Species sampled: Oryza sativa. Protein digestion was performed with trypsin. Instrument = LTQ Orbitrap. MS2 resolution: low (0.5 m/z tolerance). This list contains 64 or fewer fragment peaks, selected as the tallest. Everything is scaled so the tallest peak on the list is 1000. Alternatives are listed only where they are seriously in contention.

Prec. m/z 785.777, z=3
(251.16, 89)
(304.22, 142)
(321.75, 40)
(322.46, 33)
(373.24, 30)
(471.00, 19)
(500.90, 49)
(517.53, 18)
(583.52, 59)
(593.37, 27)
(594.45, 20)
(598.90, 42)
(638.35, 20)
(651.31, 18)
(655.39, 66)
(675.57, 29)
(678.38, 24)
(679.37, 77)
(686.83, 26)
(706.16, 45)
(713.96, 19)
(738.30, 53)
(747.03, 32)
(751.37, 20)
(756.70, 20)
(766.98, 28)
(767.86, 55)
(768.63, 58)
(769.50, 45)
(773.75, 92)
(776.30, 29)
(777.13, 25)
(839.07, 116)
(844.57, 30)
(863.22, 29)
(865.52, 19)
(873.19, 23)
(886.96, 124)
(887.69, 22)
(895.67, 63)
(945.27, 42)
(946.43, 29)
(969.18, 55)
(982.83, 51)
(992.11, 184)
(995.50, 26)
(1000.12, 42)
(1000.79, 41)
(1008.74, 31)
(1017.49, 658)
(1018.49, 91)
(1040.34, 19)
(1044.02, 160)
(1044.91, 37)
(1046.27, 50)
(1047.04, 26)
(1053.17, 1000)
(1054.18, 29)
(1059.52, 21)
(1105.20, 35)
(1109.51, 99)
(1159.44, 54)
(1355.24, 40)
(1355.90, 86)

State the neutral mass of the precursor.
Neutral mass: 2354.309 Da; formula: (m/z − 1.00728) × 3.

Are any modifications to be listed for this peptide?
Negative.

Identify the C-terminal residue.
Residue: lysine (K).

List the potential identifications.
  HLAPFLPSHPVITTGGFPLPEK: 0.99

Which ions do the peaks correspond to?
{"y20++": 1053.17, "y19++": 1017.49, "b19++": 992.11, "y20-H2O++": 1044.02, "b3-H2O": 304.22, "y16++": 839.07, "y21++": 1109.51, "b2": 251.16, "y13": 1355.90, "b6": 679.37, "b12++": 655.39, "y17++": 895.67, "y5": 583.52, "y18++": 969.18, "b9++": 500.90, "b13++": 706.16, "b11++": 598.90, "b21++": 1105.20, "y14++": 747.03, "y8": 844.57, "y3": 373.24, "y13++": 678.38}